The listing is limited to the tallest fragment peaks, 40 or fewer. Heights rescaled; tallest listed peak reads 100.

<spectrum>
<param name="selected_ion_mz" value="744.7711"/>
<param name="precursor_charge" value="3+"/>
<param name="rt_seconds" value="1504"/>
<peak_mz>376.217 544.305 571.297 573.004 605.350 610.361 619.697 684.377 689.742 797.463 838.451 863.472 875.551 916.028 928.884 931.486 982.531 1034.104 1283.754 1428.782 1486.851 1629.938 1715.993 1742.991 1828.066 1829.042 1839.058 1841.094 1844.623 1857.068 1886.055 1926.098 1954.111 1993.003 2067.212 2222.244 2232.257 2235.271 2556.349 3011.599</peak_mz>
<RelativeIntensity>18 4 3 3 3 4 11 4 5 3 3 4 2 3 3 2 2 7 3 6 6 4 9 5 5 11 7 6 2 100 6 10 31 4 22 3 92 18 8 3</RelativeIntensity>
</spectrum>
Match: [+42.0106]-MLRQILGQAKKHPSLIPLF (90%)
Molecular formula: C104H174N28O24S | Theoretical neutral mass: 2231.2976 Da | Precursor mass error: -2.8 ppm | Intensity explained: 46% | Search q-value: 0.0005 | Protein match: Cytochrome c oxidase subunit NDUFA4 (Ndufa4, Q62425) | Location: 1-19 | Species: Mus musculus | Measured neutral mass: 2231.291 Da
Annotated peaks:
| m/z | ion |
|---|---|
| 376.217 | y3 |
| 571.297 | b4 |
| 684.377 | b5 |
| 797.463 | b6 |
| 982.531 | b8 |
| 1857.068 | b16 |
| 1954.111 | b17 |
| 2067.212 | b18 |
| 1034.104 | b18++ |
| 1428.782 | b12-H2O |
| 1839.058 | b16-H2O |

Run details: Source species: Mus musculus. No digest: the peptides were measured without adding a protease. The mass spectrometer was timsTOF Pro.